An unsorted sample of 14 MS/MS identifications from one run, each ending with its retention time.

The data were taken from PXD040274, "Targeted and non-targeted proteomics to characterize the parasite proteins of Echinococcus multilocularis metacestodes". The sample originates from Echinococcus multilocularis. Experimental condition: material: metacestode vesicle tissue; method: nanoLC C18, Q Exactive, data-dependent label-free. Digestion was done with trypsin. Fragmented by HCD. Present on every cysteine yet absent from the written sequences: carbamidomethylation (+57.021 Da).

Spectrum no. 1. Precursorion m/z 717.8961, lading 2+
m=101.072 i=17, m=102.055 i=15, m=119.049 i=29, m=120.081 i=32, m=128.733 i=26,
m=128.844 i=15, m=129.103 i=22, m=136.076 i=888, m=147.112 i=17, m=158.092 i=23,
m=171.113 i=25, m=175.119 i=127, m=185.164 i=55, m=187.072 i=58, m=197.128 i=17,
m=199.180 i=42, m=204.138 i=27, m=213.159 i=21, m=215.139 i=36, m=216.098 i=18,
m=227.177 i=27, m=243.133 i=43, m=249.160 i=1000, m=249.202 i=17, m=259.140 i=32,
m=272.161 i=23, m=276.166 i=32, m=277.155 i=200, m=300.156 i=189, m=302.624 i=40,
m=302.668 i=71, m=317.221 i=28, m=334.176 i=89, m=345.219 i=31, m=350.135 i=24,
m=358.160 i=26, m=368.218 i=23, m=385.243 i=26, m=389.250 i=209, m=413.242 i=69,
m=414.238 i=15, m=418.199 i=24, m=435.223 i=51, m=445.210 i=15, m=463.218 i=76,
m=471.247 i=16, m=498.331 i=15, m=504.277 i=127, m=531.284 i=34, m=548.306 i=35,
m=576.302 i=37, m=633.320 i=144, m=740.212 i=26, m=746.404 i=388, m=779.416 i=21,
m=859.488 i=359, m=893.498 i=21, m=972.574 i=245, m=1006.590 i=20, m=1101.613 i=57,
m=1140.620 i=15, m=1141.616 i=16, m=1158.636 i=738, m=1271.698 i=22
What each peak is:
y1 +R 175.119
y2 +T 276.166
y3 +L 389.250
y4 +D 504.277
y5 +E 633.320
y6 +L 746.404
y7 +I 859.488
y8 +L 972.574
y9 +E 1101.613
y10 +G 1158.636
b2 +YI 277.155
b3 +G 334.176
b4 +E 463.218
b5 +L 576.302
y1-NH3 158.092
y10-H2O 1140.620
b4-H2O 445.210
b10-H2O 1141.616
a2 249.160
a4 435.223
a5 548.306
internal IG 171.113
internal GE 187.072
internal LT-H2O 197.128
internal LI-CO 199.180
internal LT 215.139
internal LI 227.177
internal EL 243.133
internal IGE 300.156
internal LED 358.160
internal IGEL 413.242
internal ILED 471.247
immonium E 102.055
immonium Y 136.076
Proposed sequence: YIGELILEDLTR
Confidence: very strong
RT (min): 46.9

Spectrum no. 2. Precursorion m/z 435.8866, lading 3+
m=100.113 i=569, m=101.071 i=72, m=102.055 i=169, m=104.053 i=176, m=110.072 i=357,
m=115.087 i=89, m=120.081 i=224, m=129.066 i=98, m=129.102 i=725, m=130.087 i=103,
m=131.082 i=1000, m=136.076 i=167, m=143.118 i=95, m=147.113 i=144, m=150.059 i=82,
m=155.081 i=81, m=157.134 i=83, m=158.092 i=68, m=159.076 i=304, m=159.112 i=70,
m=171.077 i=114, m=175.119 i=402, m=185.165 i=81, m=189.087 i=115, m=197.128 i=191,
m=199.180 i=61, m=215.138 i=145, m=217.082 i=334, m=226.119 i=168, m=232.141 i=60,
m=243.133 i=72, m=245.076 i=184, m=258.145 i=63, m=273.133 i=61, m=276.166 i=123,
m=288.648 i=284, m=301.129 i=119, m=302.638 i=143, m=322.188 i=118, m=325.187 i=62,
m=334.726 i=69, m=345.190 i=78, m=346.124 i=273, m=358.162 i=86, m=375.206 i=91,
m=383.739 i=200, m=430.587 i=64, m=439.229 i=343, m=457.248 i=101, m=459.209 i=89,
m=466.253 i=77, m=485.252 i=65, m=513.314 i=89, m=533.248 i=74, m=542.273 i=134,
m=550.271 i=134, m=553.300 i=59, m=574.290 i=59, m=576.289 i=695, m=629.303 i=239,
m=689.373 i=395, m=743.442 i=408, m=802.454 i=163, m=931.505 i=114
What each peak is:
y1 +R 175.119
y2 +T 276.166
y3 +Y 439.229
y4 +H 576.289
y4²⁺ 288.648
y5 +I 689.373
y5²⁺ 345.190
y6 +L 802.454
y7 +E 931.505
y7²⁺ 466.253
y9²⁺ +TD 574.290
b2 +SA 159.076
y1-NH3 158.092
y7-H2O²⁺ 457.248
a2 131.082
internal TD-CO 189.087
internal EL-CO 215.138
internal TD 217.082
internal EL 243.133
internal DE 245.076
internal HY-CO 273.133
internal HY 301.129
internal TDE 346.124
internal DEL 358.162
internal TDEL 459.209
immonium E 102.055
immonium H 110.072
immonium Y 136.076
Proposed sequence: SATDELIHYTR
Confidence: very strong
RT (min): 25.2

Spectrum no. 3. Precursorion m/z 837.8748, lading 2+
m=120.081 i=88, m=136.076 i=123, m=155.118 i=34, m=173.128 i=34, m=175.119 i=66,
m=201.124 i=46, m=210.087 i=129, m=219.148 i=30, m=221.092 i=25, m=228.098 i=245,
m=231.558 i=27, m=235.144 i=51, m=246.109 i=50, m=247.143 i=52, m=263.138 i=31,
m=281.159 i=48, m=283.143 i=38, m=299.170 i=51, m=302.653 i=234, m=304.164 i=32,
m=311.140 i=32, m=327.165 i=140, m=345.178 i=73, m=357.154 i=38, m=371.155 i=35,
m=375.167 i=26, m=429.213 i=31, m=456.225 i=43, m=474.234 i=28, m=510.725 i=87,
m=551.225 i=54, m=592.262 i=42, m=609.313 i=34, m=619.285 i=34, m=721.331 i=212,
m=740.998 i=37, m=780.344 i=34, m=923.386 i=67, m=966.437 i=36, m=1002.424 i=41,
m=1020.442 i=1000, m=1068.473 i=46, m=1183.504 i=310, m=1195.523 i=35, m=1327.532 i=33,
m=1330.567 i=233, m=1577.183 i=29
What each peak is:
y1 +R 175.119
y2 +E 304.164
y4 +SC 551.225
y6 +AV 721.331
y8 +SD 923.386
y9 +P 1020.442
y9²⁺ 510.725
y10 +Y 1183.504
y10²⁺ 592.262
y11 +F 1330.567
b3 +GST 246.109
b4 +V 345.178
y9-H2O 1002.424
b3-H2O 228.098
b4-H2O 327.165
b5-H2O 474.234
internal TV-CO 173.128
internal TV 201.124
internal VF-CO 219.148
internal VF 247.143
internal FY-CO 283.143
internal FY 311.140
internal PSDA 371.155
immonium F 120.081
immonium Y 136.076
Proposed sequence: GSTVFYPSDAVSCER
Confidence: very strong
RT (min): 28.1

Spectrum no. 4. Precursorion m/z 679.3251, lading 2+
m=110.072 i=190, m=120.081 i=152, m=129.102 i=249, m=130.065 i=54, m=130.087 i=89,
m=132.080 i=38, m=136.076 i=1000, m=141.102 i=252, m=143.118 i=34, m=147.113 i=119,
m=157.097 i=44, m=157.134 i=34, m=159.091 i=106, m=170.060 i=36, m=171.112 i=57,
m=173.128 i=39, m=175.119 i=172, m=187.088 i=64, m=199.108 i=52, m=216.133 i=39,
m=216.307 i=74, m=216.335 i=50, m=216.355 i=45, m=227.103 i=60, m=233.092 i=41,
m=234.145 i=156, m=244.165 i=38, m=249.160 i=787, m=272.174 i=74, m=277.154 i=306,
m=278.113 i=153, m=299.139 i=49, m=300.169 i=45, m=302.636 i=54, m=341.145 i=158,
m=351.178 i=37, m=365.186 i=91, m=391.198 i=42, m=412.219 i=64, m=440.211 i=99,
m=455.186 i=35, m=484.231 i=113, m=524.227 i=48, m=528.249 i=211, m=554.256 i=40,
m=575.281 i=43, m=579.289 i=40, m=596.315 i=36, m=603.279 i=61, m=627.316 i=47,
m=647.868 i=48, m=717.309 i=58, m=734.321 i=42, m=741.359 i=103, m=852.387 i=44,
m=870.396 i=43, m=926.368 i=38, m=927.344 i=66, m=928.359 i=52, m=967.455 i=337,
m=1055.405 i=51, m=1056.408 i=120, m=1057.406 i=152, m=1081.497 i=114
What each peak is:
y1 +K 147.113
y2 +S 234.145
y3 +M 365.186
y4 +Y 528.249
y5 +V 627.316
y6 +N 741.359
y7 +E 870.396
y8 +P 967.455
y8²⁺ 484.231
y9 +N 1081.497
b2 +LY 277.154
b3 +N 391.198
y1-H2O 129.102
y1-NH3 130.087
y2-H2O 216.133
y7-H2O 852.387
a2 249.160
internal PE-CO 199.108
internal PE 227.103
internal YN 278.113
internal NPE 341.145
internal PENV 440.211
internal NPEN 455.186
internal PENVY 603.279
internal PENVYM 734.321
immonium Y 136.076
Proposed sequence: LYNPENVYMSK
Confidence: very strong
RT (min): 27.7

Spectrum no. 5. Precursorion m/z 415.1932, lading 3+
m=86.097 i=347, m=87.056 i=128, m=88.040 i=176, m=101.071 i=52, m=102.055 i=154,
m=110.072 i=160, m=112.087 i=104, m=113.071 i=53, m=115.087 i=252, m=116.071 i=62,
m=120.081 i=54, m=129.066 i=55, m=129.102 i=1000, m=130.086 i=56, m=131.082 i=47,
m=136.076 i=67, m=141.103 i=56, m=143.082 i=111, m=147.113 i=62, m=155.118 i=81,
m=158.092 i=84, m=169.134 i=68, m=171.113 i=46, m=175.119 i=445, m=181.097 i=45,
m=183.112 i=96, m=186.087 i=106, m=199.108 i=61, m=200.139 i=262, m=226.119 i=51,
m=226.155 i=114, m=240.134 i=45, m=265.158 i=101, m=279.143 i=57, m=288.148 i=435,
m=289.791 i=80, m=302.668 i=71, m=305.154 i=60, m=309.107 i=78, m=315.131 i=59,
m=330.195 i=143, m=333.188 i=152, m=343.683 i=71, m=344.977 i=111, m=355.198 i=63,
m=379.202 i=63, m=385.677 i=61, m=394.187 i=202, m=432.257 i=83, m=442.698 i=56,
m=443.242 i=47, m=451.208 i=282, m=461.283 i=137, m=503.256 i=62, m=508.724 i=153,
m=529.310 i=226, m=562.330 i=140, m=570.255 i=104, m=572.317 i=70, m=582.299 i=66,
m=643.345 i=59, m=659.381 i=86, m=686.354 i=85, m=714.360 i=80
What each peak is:
y1 +R 175.119
y4²⁺ +ERD 288.148
y6²⁺ +PD 394.187
y7²⁺ +N 451.208
y8²⁺ +D 508.724
y1-NH3 158.092
y4-H2O²⁺ 279.143
y6-NH3²⁺ 385.677
y7-NH3²⁺ 442.698
a1 87.056
a2 200.139
immonium L/I 86.097
immonium D 88.040
immonium E 102.055
immonium R-NH3 112.087
Proposed sequence: NLDNPDERDR
Confidence: very strong
RT (min): 14.2

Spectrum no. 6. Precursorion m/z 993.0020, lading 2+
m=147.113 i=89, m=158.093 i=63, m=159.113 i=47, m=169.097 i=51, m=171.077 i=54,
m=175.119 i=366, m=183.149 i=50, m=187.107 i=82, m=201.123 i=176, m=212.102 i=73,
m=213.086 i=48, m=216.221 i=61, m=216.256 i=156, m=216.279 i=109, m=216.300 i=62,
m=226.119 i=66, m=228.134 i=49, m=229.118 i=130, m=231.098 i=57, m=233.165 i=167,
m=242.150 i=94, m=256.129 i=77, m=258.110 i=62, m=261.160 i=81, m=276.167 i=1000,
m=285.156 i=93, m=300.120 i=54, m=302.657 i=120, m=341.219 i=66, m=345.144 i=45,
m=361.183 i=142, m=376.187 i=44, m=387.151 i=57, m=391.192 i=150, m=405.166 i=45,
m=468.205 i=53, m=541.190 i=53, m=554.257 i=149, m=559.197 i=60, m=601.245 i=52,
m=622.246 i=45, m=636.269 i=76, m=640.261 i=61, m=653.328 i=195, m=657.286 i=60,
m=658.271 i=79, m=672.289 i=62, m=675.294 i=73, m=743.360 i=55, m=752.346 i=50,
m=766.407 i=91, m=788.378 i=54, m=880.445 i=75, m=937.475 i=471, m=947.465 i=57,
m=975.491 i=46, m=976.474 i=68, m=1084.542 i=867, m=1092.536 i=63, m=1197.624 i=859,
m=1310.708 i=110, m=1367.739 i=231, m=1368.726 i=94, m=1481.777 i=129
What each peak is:
y1 +R 175.119
y2 +T 276.167
y3 +D 391.192
y4 +Y 554.257
y5 +V 653.328
y6 +I 766.407
y7 +N 880.445
y8 +G 937.475
y9 +F 1084.542
y10 +I 1197.624
y11 +I 1310.708
y12 +G 1367.739
y13 +N 1481.777
b2 +VS 187.107
b7 675.294
b8 +I 788.378
y1-NH3 158.093
b2-H2O 169.097
b3-H2O 256.129
b6-NH3 601.245
b7-H2O 657.286
b7-NH3 658.271
a2 159.113
internal TE-H2O 213.086
internal NI 228.134
internal TE 231.098
internal IF-CO 233.165
internal IF 261.160
internal NGI 285.156
Proposed sequence: VSSTENGIIFGNIVYDTR
Confidence: very strong
RT (min): 39.2

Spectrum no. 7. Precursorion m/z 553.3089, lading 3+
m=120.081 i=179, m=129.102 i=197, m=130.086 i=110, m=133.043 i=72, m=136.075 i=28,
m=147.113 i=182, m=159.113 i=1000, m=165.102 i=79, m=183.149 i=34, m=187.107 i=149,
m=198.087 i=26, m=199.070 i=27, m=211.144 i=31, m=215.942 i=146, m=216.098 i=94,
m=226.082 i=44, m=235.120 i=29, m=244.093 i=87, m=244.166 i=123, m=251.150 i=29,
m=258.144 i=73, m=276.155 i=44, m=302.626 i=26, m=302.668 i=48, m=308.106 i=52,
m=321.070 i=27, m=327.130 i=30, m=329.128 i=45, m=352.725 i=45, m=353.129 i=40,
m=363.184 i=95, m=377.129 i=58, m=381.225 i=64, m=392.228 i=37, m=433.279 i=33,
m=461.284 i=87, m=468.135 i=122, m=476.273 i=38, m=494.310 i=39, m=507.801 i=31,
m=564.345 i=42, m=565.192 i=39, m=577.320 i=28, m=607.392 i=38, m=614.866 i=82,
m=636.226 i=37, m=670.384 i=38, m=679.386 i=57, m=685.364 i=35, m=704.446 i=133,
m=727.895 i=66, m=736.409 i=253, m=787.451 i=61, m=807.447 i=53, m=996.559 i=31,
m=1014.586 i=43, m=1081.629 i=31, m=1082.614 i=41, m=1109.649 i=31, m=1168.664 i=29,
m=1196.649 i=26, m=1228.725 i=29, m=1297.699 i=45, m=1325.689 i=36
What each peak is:
y1 +K 147.113
y2 +E 276.155
y3 +S 363.184
y4 +L 476.273
y5 +T 577.320
y7 +PL 787.451
y9 +AR 1014.586
y9²⁺ 507.801
y10²⁺ +L 564.345
y11 +T 1228.725
y11²⁺ 614.866
y12²⁺ +E 679.386
y13²⁺ +N 736.409
b2 +SV 187.107
y1-H2O 129.102
y1-NH3 130.086
y2-H2O 258.144
y12-H2O²⁺ 670.384
y13-NH3²⁺ 727.895
a2 159.113
internal PL-CO 183.149
internal PL 211.144
internal NE-CO 216.098
internal NE-H2O 226.082
internal NE 244.093
Proposed sequence: SVNETLARPLTLSEK
Confidence: very strong
RT (min): 27.4

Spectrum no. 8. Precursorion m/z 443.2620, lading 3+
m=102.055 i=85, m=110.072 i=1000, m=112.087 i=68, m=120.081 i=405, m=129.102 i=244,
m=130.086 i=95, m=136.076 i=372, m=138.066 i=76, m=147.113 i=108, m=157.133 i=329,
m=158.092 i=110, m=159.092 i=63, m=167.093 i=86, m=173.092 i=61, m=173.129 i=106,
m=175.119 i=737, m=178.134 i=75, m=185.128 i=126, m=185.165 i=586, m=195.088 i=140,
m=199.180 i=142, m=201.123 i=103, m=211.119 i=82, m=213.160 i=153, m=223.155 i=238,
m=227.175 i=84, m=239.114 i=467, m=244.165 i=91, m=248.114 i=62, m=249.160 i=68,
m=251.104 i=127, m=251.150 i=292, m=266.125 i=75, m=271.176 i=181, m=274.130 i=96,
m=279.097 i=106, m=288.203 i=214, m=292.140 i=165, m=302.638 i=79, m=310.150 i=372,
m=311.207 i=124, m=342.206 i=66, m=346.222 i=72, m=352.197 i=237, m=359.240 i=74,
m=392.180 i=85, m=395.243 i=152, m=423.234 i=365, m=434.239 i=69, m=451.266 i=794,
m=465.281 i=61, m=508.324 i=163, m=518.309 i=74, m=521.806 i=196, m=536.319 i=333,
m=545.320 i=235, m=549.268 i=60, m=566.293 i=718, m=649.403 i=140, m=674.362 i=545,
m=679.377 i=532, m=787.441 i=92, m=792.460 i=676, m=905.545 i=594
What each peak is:
y1 +R 175.119
y2 +L 288.203
y3 +Y 451.266
y4 +D 566.293
y5 +I 679.377
y6 +L 792.460
y7 +L 905.545
y8²⁺ +H 521.806
b2 +LA 185.128
b4 +TH 423.234
b5 +L 536.319
b6 +L 649.403
y1-NH3 158.092
y2-NH3 271.176
y3-NH3 434.239
y4-NH3 549.268
b5-H2O 518.309
a2 157.133
a4 395.243
a5 508.324
internal AT 173.092
internal LL-CO 199.180
internal TH-CO 211.119
internal HL-CO 223.155
internal LL 227.175
internal TH 239.114
internal DY-CO 251.104
internal HL 251.150
internal DY 279.097
internal ATH-H2O 292.140
internal ATH 310.150
internal THL 352.197
internal IDY 392.180
internal THLL 465.281
immonium H 110.072
immonium R-NH3 112.087
immonium Y 136.076
Proposed sequence: LATHLLIDYLR
Confidence: very strong
RT (min): 37.2

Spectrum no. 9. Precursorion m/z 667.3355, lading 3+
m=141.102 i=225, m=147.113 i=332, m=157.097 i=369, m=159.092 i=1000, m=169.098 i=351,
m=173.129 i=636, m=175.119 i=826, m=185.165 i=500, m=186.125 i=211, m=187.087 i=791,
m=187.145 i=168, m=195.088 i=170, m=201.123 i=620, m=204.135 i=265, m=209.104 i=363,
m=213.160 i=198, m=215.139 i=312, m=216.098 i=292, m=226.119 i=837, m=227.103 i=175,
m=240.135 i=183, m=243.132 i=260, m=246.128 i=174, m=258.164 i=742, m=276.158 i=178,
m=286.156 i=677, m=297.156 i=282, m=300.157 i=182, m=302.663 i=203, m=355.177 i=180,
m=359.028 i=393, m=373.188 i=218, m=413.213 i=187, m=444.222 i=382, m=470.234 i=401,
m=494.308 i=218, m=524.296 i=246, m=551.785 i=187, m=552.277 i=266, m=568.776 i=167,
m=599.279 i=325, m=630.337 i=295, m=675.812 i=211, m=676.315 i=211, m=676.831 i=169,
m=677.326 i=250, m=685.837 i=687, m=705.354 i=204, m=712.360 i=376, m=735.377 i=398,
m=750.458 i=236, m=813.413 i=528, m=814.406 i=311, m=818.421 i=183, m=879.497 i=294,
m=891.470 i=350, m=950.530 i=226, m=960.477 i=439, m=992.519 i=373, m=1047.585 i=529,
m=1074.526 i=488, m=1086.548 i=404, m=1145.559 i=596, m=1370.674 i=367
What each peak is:
y1 +K 147.113
y2 +E 276.158
y3 +H 413.213
y4 +G 470.234
y5 +E 599.279
y6 +L 712.360
y7 +T 813.413
y8 +F 960.477
y9 +N 1074.526
y10 +A 1145.559
y12 +PQ 1370.674
y12²⁺ 685.837
y15²⁺ +LGS 814.406
b2 +VW 286.156
b3 +S 373.188
b6 +LGS 630.337
y12-H2O²⁺ 676.831
y12-NH3²⁺ 677.326
b3-H2O 355.177
a2 258.164
internal PQA 297.156
internal LEG 300.157
internal WSLG 444.222
immonium W 159.092
Proposed sequence: VWSLGSPQANFTLEGHEK
Confidence: very strong
RT (min): 34.3

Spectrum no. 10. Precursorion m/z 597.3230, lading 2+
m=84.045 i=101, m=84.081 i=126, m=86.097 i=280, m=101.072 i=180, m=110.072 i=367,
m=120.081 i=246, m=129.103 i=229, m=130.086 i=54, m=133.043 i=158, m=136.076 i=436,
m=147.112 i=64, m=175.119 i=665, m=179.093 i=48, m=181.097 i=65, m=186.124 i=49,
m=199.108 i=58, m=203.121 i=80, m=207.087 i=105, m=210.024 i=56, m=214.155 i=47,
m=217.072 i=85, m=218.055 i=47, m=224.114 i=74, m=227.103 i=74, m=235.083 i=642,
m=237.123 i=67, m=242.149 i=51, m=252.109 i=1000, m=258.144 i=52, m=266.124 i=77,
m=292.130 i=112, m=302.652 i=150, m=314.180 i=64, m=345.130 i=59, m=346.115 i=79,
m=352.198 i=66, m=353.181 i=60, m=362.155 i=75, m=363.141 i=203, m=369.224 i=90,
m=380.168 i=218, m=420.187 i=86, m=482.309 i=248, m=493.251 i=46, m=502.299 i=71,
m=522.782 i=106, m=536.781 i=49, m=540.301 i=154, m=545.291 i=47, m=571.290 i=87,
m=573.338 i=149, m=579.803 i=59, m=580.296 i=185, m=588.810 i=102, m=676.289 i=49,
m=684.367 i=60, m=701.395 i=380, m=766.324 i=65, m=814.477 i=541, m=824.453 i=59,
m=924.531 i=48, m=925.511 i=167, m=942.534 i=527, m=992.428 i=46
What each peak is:
y1 +R 175.119
y4 +LVD 502.299
y5 +A 573.338
y6 +Q 701.395
y7 +I 814.477
y8 +Q 942.534
y9²⁺ +H 540.301
b2 +NH 252.109
b3 +Q 380.168
b4 +I 493.251
y6-NH3 684.367
y8-H2O 924.531
y8-NH3 925.511
b2-NH3 235.083
b3-H2O 362.155
b3-NH3 363.141
a2 224.114
precursor-NH3²⁺ 588.810
internal QI-CO 214.155
internal QI 242.149
internal HQ 266.124
immonium Q-NH3 84.045
immonium L/I 86.097
immonium Q 101.072
immonium H 110.072
Proposed sequence: NHQIQALVDR
Confidence: very strong
RT (min): 20.3

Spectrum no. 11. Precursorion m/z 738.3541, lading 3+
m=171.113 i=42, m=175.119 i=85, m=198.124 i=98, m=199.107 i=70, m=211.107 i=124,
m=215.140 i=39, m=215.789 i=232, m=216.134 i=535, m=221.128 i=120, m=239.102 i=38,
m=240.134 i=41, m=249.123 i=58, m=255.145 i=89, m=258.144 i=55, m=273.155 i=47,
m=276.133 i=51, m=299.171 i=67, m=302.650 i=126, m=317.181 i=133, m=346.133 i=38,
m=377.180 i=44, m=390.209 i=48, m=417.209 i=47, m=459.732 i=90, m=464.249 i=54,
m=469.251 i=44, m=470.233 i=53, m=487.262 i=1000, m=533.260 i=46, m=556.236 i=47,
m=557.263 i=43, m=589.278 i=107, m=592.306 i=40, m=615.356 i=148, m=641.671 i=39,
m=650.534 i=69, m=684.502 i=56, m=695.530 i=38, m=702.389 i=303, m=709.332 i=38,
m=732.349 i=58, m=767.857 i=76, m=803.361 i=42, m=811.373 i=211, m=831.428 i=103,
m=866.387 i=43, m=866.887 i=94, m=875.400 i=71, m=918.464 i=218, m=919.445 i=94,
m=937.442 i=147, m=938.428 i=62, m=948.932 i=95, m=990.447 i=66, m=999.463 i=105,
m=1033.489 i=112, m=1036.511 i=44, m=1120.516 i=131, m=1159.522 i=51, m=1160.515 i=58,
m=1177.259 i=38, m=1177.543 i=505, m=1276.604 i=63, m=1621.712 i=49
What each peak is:
y1 +R 175.119
y3 +TN 390.209
y4 +P 487.262
y5 +K 615.356
y6 +S 702.389
y7 +E 831.428
y8 +S 918.464
y8²⁺ 459.732
y9 +D 1033.489
y10 +S 1120.516
y11 +G 1177.543
y11²⁺ 589.278
y12 +V 1276.604
y15²⁺ +GSN 767.857
y16²⁺ +S 811.373
y17²⁺ +Q 875.400
y18²⁺ +F 948.932
y19²⁺ +T 999.463
b2 +SK 216.134
b3 +T 317.181
b4 +F 464.249
b5 +Q 592.306
b9 937.442
b10 +V 1036.511
y4-H2O 469.251
y4-NH3 470.233
y11-H2O 1159.522
y11-NH3 1160.515
y17-H2O²⁺ 866.387
y17-NH3²⁺ 866.887
y19-H2O²⁺ 990.447
b2-H2O 198.124
b2-NH3 199.107
b3-H2O 299.171
precursor-H2O³⁺ 732.349
internal TF-CO 221.128
internal TF 249.123
internal FQ 276.133
internal SGSN 346.133
internal TFQ 377.180
Proposed sequence: SKTFQSGSNVGSDSESKPTNR
Confidence: very strong
RT (min): 14.8

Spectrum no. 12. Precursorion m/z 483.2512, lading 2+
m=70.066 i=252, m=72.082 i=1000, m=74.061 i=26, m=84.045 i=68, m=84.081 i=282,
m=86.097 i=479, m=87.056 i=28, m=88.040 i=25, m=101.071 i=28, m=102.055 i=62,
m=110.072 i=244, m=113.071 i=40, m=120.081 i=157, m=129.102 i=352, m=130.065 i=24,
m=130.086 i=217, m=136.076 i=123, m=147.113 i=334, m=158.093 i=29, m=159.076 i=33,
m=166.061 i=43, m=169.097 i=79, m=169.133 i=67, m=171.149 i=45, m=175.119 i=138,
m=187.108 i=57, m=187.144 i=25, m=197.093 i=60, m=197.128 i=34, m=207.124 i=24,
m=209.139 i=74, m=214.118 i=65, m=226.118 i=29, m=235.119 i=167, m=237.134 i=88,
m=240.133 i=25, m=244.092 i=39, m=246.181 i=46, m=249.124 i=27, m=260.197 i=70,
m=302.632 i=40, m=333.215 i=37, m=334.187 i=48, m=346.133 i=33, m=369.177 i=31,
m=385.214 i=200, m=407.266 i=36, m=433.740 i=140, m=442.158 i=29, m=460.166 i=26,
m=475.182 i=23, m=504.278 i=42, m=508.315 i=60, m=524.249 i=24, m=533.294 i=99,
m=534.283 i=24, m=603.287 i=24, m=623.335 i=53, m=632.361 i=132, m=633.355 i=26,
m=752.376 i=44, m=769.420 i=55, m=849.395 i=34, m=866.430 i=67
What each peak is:
y1 +K 147.113
y2 +I 260.197
y3 +F 407.266
y4 +T 508.315
y5 +D 623.335
y6 +E 752.376
y7 +N 866.430
b2 +VN 214.118
y1-H2O 129.102
y1-NH3 130.086
y7-NH3 849.395
b2-NH3 197.093
internal NE 244.092
internal TF 249.124
internal NEDT 460.166
immonium V 72.082
immonium T 74.061
immonium E-H2O 84.045
immonium K-NH3 84.081
immonium L/I 86.097
immonium N 87.056
immonium D 88.040
immonium E 102.055
immonium F 120.081
Proposed sequence: VNEDTFIK
Confidence: very strong
RT (min): 22.7

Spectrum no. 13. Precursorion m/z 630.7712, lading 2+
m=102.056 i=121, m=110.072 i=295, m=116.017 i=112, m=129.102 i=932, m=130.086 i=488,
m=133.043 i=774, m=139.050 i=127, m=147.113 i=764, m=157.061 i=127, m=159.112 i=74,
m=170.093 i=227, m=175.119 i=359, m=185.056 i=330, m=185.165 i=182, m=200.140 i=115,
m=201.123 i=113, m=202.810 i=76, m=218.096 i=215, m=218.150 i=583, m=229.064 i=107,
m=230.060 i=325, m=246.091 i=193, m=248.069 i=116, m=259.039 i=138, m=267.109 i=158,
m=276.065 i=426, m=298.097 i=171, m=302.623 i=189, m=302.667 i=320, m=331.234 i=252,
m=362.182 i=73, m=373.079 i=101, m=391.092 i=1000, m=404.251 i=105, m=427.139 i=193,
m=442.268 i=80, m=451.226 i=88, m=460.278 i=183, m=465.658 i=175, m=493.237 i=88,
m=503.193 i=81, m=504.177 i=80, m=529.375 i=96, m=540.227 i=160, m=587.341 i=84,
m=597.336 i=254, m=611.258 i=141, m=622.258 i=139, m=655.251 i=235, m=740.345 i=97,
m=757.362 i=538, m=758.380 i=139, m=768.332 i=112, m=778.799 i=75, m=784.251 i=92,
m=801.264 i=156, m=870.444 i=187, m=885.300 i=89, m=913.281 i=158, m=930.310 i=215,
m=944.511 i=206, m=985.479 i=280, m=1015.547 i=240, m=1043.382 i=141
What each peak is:
y1 +K 147.113
y2 +A 218.150
y3 +L 331.234
y4 +E 460.278
y5 +H 597.336
y6 +C 757.362
y7 +L 870.444
y8 +D 985.479
y8²⁺ 493.237
b2 +CD 276.065
b3 +D 391.092
b4 +L 504.177
b6 +CH 801.264
b7 +E 930.310
b7²⁺ 465.658
b8 +L 1043.382
y1-H2O 129.102
y1-NH3 130.086
y2-H2O 200.140
y2-NH3 201.123
y4-H2O 442.268
y6-NH3 740.345
b3-H2O 373.079
a1 133.043
a2 248.069
precursor-NH3²⁺ 622.258
internal HE 267.109
internal CH 298.097
internal CHE 427.139
internal HELA 451.226
internal LCHE 540.227
immonium E 102.056
immonium H 110.072
Proposed sequence: CDDLCHELAK
Confidence: very strong
RT (min): 19.8

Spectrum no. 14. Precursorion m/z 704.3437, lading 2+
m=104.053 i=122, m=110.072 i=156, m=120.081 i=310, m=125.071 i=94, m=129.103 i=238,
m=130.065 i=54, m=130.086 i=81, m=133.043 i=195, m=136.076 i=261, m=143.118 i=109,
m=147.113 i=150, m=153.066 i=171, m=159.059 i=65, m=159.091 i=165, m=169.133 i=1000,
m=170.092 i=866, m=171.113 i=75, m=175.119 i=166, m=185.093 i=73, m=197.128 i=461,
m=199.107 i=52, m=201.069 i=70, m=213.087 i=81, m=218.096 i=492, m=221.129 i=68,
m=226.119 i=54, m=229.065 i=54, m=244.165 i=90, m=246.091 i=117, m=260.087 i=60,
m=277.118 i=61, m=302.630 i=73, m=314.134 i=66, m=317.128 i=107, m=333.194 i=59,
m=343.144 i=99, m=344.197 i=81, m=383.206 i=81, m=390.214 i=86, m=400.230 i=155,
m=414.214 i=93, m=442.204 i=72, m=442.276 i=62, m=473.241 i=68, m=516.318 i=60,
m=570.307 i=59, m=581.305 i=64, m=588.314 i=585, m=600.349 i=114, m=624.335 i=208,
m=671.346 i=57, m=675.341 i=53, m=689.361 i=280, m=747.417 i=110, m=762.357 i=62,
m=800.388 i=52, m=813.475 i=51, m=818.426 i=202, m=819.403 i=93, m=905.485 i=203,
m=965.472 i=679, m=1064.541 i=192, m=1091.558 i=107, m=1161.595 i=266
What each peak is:
y1 +R 175.119
y3 +PQ 400.230
y5 +SL 600.349
y6 +F 747.417
y8 +SA 905.485
y9 +W 1091.558
b3 +VGC 317.128
y3-NH3 383.206
a2 129.103
immonium F 120.081
immonium C(cam) 133.043
immonium W 159.091
Proposed sequence: VGCWSAFSLPQR
Confidence: strong
Likely co-fragmented peptide: NMPVFETPTGWK, 2+, precursor 703.84. Ions: y1 147.113, b2 246.091, y2 333.194, b3 343.144, y3 390.214, y5 588.314, y6 689.361, y8 965.472, y9 1064.541, y10 1161.595
RT (min): 35.6